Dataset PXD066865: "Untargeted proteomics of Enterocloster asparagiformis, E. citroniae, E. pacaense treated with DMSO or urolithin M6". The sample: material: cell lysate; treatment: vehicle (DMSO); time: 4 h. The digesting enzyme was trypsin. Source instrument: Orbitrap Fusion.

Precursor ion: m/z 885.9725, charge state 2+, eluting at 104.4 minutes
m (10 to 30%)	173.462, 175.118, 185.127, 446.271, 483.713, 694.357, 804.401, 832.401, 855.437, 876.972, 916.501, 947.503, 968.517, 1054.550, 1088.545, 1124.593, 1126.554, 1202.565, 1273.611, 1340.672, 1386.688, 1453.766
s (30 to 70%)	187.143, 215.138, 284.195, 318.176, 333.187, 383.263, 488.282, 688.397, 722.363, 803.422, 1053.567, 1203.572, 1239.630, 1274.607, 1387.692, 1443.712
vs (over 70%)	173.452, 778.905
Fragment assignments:
318.18 y3 +GNK
488.28 y5 +GI
688.40 y7 +TV
803.42 y8 +D
916.50 y9 +I
1053.57 y10 +H
1124.59 y11 +A
1239.63 y12 +D
1386.69 y13 +F
1443.71 y14 +G
722.36 y14++
778.91 y15++ +I
215.14 b2 +TL
855.44 b8
968.52 b9 +I
1340.67 b13
1453.77 b14 +I
804.40 b16-NH3++
187.14 a2
876.97 precursor-H2O++
1387.69 y13 isotope
Putative peptide: TLIGFDAHIDTVGIGNK 0.99
Mods: none
Chemical formula: C79H127N21O25
Theoretical neutral mass: 1769.9312 Da
Intensity explained: 59%
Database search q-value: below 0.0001
Another precursor seems to contribute: ALVVLADNDQNAVLSAR/2 at m/z 884.98, with y1 175.12, b2 185.13, b3 284.20, y3 333.19, b4 383.26, y4 446.27, y11 1202.57, y12 1273.61